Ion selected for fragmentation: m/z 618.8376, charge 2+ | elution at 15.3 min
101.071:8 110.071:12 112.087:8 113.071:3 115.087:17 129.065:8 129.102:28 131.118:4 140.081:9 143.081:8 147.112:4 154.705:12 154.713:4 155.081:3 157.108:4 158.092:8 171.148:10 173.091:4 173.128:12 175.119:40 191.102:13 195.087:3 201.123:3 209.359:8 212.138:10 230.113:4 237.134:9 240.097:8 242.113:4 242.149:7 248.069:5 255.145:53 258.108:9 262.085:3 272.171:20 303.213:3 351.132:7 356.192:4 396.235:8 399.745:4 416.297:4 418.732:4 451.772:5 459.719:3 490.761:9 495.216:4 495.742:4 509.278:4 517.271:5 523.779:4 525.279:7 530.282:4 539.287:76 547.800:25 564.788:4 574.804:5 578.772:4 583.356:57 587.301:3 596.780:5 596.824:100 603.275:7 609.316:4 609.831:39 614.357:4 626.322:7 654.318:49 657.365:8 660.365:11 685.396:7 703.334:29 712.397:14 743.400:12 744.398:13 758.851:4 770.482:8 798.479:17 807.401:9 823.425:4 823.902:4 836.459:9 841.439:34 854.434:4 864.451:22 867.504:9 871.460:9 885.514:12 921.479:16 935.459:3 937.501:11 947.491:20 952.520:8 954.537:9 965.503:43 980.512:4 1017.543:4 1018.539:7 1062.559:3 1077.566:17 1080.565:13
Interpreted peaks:
175.12: y1 +R
272.17: y2 +P
583.36: y5 +PLT
712.40: y6 +E
841.44: y7 +E
547.80: y9++ +PR
143.08: b2 +AA
396.24: b4 +PR
525.28: b5 +E
654.32: b6 +E
864.45: b8 +PL
965.50: b9 +T
1062.56: b10 +P
157.11: y1-H2O
158.09: y1-NH3
255.15: y2-NH3
356.19: y3-NH3
823.43: y7-H2O
980.51: y8-NH3
490.76: y8-NH3++
1077.57: y9-NH3
539.29: y9-NH3++
574.80: y10-NH3++
947.49: b9-H2O
115.09: a2
212.14: a3
626.32: a6
836.46: a8
609.83: precursor-H2O++
112.09: imm R-NH3
Top candidate: AAPREEPLTPR
Probability correct: 0.99
Alternative assignments: nothing close
Mods: none
Elemental formula: C53H89N17O17
Monoisotopic mass: 1235.6622 Da
Precursor mass error: -1.3 ppm
Share of listed intensity explained: 51%
Protein's organism: Homo sapiens
Observed mass: 1235.661 Da
Order not fixed by the main ion series: P3-R4, P7-L8

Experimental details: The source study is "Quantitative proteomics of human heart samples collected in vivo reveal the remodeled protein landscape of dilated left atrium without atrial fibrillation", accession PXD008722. The sample was prepared from Homo sapiens. Deep label-free proteomics of cardiac biopsies taken during mitral valve surgery from patients with mitral valve regurgitation and dilated left atrium but no atrial fibrillation, comparing right atrium, left atrium and left ventricle. These runs cover only right atrial biopsies from three individuals, each pre-fractionated into 12 high-pH fractions. The peptides come from proteins digested with trypsin. For these measurements the instrument was Q Exactive and fragmentation was done by HCD.